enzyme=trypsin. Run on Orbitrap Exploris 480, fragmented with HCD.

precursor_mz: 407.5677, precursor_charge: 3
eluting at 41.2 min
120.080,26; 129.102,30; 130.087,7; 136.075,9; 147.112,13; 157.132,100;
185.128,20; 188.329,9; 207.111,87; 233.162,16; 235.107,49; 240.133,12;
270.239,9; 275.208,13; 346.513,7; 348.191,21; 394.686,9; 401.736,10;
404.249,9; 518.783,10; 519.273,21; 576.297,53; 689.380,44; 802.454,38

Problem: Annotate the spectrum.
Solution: 120.08 -> immonium F; 129.10 -> y1-H2O; 130.09 -> y1-NH3; 147.11 -> y1; 157.13 -> a2; 185.13 -> b2; 207.11 -> int SF-CO; 235.11 -> int SF; 275.21 -> y2; 348.19 -> int LSF; 401.74 -> y7²⁺; 404.25 -> y3; 518.78 -> y9²⁺; 519.27 -> y4; 576.30 -> y5; 689.38 -> y6; 802.45 -> y7

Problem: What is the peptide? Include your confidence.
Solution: ALSFLLGDEKK (99%)

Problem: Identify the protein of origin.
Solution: ATPase family protein 2 homolog (cdc-48.3, Q21222), residues 338 to 348.

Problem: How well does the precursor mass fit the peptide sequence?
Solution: The calculated m/z equals 407.5677; accordingly, the error equals 0.0 ppm.

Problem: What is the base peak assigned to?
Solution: The ion at m/z 157.132 is a2, corresponding to the first 2 residues (AL), charge 1+, minus CO.